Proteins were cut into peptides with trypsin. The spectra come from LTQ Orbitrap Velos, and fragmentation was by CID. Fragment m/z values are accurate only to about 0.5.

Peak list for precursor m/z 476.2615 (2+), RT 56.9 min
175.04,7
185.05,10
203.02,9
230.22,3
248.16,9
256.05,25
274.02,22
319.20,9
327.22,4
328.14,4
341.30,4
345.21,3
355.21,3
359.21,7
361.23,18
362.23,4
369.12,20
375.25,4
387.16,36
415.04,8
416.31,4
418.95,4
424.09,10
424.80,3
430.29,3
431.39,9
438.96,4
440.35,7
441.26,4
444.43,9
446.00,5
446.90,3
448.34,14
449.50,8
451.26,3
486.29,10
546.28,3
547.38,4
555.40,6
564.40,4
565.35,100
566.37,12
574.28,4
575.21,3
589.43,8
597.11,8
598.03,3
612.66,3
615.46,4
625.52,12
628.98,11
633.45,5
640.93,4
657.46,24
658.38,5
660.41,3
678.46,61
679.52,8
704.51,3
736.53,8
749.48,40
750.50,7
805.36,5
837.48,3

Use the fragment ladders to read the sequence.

The neutral mass is 950.508 Da for the 2+ precursor at m/z 476.2615.

The y series is read from the C-terminus and starts from water plus a proton (19.018):
y2 248.16: +229.14 = a gap that may be D + N, or K/Q + T (this step gives no order)
y3 319.20: +71.04 = A
y5 565.35: +246.15 = a gap that may be D + M, or F + V, or M(+15.99) + V (this step gives no order)
y6 678.46: +113.11 = L/I
y7 749.48: +71.02 = A
From the last y ion up to MH+: 202.04 = a gap that may be A + M, or D + S, or T + T (this step gives no order)

Beginning at a proton (1.007), read the b ions from the N-terminus:
b2 203.02: +202.01 = a gap that may be A + M, or D + S, or T + T (this step gives no order)
b3 274.02: +71.00 = A
b4 387.16: +113.14 = L/I
b5 486.29: +99.13 = V
b6 633.45: +147.16 = F
b7 704.51: +71.06 = A
b8 805.36: +100.85 = T
What is left from the last b ion to MH+ less water: 128.15 = K/Q

Together the steps give (202.01 Da)ALVFAT(K/Q), with each open stretch written as its mass. L is written for L/I.

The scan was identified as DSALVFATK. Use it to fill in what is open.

The gap of 202.01 is DS, calculated 202.059.
Whole peptide: calculated 950.507 Da, measured 950.508.

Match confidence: very high, 99%
Ions assigned:
m/z 565.35: y5
m/z 678.46: y6
m/z 749.48: y7
m/z 387.16: b4
m/z 256.05: b3-H2O
m/z 274.02: b3
m/z 369.12: b4-H2O
m/z 448.34: y4-H2O
m/z 566.37: y5 M+1
m/z 486.29: b5
m/z 185.05: b2-H2O
m/z 203.02: b2
m/z 319.20: y3
m/z 248.16: y2
m/z 679.52: y6 M+1
m/z 359.21: a4
m/z 750.50: y7 M+1
m/z 175.04: a2
m/z 633.45: b6
m/z 805.36: b8
m/z 375.25: y7²⁺
m/z 547.38: y5-H2O
m/z 704.51: b7
m/z 230.22: y2-H2O
m/z 660.41: y6-H2O